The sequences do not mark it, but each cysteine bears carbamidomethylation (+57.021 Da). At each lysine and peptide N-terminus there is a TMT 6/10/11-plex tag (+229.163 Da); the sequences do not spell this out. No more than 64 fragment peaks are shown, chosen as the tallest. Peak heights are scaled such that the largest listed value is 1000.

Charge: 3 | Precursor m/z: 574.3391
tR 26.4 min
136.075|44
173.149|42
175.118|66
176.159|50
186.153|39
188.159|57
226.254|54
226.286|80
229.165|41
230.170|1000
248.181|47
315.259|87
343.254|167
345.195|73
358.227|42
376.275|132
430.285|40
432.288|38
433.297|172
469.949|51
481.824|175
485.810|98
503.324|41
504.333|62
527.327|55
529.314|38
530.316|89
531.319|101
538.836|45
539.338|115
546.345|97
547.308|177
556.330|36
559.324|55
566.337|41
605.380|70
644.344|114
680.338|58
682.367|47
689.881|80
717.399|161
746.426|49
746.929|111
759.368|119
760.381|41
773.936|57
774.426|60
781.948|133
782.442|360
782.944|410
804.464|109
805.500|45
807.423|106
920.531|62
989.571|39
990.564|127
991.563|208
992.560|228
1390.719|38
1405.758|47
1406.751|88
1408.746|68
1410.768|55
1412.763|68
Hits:
1) LGEDDKTQK | confident
Monoisotopic mass: 1719.9975 Da | Error: -1.2 ppm | Explained intensity: 32% | Cleavages seen: 7 of 8 | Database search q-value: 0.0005 | Stretches of unproven order: G2-E3
Peak labels: {"230.170": "cleaved tag", "315.259": "a1", "343.254": "b1", "376.275": "y1", "481.824": "y4++", "504.333": "y2", "529.314": "b3", "539.338": "y5++", "605.380": "y3", "644.344": "b4", "689.881": "y8++", "759.368": "b5"}

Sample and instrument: The origin of the sample is Homo sapiens. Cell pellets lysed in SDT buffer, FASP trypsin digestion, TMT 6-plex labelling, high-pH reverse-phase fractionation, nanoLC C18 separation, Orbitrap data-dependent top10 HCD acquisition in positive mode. Experimental condition: strain: SaOS-2; material: osteosarcoma cells; tmt mix: MST4 overexpression and empty vector control, three replicates each. The proteins had been digested by trypsin. MS2 spectra: HCD, acquired on Orbitrap Fusion.